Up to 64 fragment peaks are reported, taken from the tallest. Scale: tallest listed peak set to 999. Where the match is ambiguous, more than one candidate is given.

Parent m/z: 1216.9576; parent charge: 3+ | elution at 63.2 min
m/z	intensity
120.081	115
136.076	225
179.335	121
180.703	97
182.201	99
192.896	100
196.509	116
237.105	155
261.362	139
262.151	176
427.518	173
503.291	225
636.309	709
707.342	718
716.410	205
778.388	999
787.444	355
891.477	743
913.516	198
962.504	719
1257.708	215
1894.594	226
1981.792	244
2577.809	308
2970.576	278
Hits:
1) EYTAEIMFESFNVPGLYIAVQAVLALAASWTSR picked at isotope +1 (confidence 0.40)
2) EYTAEIMFESFN(deam)VPGLYIAVQAVLALAASWTSR (confidence 0.15)
3) EYTAEIMFESFNVPGLYIAVQ(deam)AVLALAASWTSR (confidence 0.10)
4) something else (confidence 0.35)
Precursor neutral mass: 3647.851 Da (M+1 peak)
Explained peaks, taking the likeliest candidate: y2 262.151 | y5 636.309 | y6 707.342 | y7 778.388 | y8 891.477 | y9 962.504 | F immonium 120.081 | Y immonium 136.076

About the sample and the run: Sample species: Homo sapiens. Proteolysis was carried out with trypsin. The fragments were produced by HCD.